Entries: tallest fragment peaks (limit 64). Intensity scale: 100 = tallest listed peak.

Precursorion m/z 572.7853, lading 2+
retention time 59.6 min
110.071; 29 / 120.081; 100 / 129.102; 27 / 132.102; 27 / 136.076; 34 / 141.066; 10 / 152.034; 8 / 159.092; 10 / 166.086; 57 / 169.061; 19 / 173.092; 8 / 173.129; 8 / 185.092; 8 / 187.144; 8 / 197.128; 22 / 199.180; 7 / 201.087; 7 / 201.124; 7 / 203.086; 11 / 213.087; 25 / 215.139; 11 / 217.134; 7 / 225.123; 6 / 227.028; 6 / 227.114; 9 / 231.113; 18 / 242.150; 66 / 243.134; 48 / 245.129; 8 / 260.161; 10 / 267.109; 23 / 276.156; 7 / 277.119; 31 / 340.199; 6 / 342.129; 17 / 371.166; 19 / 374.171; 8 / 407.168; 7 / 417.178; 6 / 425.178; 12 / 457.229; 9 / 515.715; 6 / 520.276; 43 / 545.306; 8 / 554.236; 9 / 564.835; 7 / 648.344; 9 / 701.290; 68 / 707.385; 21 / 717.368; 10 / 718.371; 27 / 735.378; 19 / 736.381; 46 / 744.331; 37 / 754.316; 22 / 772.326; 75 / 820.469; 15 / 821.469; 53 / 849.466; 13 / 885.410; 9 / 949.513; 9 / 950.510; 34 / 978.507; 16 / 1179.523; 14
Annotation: y1+ 132.10 | y2+ 260.16 | b2+ 267.11 | b4+ 425.18 | b6+ 701.29 | b7+ 772.33 | b8+ 885.41 | y2-H2O+ 242.15 | y2-NH3+ 243.13 | b4-H2O+ 407.17 | b5-H2O+ 554.24 | b7-H2O+ 754.32 | a7+ 744.33 | imm(H) 110.07 | imm(F) 120.08
Candidates, best first:
- HEGTFEAIQL	99%
Modifications: none
Monoisotopic mass: 1143.5560 Da
Precursor error: +0.0 ppm
Matched intensity: 41%
Bonds covered: 6 of 9
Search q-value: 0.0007

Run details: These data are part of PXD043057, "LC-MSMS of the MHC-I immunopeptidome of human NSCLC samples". The sample under study is from Homo sapiens. The sample: material: lung tumor tissue; clinical group: non-small cell lung carcinoma; extract: MHC class I immunoprecipitation (W6/32), eluted peptides. No protease was used to prepare these peptides. The data come from orbitrap.